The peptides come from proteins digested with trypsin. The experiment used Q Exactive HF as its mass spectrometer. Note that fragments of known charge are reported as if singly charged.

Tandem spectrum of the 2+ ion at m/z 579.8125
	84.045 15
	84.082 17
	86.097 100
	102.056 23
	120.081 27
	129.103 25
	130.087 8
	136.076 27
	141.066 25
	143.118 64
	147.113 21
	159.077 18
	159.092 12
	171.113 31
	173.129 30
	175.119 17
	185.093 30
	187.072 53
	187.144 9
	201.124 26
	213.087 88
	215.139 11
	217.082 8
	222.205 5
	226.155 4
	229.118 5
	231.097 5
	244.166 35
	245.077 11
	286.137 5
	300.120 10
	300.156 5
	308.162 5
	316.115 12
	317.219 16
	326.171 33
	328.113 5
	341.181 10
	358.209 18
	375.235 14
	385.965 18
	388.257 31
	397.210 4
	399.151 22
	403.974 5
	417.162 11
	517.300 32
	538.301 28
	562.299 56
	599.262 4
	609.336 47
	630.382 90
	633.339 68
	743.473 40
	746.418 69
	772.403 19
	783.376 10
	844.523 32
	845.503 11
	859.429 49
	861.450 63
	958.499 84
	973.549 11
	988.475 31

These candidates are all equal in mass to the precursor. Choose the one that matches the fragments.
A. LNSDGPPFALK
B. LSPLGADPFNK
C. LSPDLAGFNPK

C

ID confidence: high, 99%
Labelled peaks: 84.08 = immonium K-NH3, 86.10 = immonium L/I, 120.08 = immonium F, 129.10 = y1-H2O, 130.09 = y1-NH3, 147.11 = y1, 173.13 = a2, 201.12 = b2, 226.16 = y2-H2O, 244.17 = y2, 300.12 = int(SPD), 300.16 = int(DLA), 326.17 = int(PDL), 341.18 = y3-NH3, 358.21 = y3, 397.21 = int(PDLA), 562.30 = y5, 633.34 = y6, 746.42 = y7, 861.45 = y8, 958.50 = y9